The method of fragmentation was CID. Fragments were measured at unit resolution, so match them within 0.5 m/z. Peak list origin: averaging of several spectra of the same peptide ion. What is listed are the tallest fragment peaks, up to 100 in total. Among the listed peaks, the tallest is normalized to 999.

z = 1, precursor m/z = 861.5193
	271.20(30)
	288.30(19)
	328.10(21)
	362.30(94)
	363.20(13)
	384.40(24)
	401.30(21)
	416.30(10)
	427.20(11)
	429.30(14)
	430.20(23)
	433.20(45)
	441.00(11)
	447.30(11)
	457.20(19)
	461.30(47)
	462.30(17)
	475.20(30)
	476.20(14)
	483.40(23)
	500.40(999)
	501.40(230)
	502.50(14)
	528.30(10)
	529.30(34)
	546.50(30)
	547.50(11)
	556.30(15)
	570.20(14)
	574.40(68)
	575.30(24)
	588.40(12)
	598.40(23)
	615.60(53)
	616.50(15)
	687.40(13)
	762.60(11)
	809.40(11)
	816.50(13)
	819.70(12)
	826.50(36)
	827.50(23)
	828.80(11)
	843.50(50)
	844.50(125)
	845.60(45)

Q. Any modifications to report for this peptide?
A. The answer is no.

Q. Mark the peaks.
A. 500.40 = y_4; 362.30 = b_3; 844.50 = parent-NH3; 363.20 = b_3 isotope; 501.40 = y_4 isotope

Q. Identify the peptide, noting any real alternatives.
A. VFDVIIR
Reliability: 99%

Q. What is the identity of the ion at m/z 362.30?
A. The ion b_3 gives the peak at m/z 362.30; it corresponds to the first 3 residues (VFD), charge 1+.